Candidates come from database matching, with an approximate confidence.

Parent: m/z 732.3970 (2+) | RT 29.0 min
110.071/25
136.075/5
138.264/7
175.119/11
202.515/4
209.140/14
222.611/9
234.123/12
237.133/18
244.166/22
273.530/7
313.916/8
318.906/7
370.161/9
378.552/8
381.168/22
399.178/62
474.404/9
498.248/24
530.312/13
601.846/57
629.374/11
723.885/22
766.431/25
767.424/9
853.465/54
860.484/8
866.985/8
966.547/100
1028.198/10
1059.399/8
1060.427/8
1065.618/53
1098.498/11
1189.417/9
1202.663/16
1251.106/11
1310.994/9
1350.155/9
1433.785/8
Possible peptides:
1) NFHVLSHVNIQR - very high
Mods: none; Elemental formula: C65H102N22O17; Theoretical neutral mass: 1462.7793 Da; Precursor mass error: +0.1 ppm; Share of listed intensity explained: 72%; Bonds covered: 8 of 11; Measured neutral mass: 1462.779 Da; Residues whose order the peaks leave open: N1-F2, N9-Q11
Ions assigned:
imm. H: 110.071
y1: 175.119
int HV-28: 209.140
a2: 234.123
int HV: 237.133
b3-18: 381.168
b3: 399.178
b4: 498.248
y4: 530.312
y10^2: 601.846
y5: 629.374
precursor-17^2: 723.885
y6: 766.431
y7: 853.465
y8: 966.547
y9: 1065.618
y10: 1202.663

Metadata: Fragmentation method: HCD. The sample consists of synthetic peptides.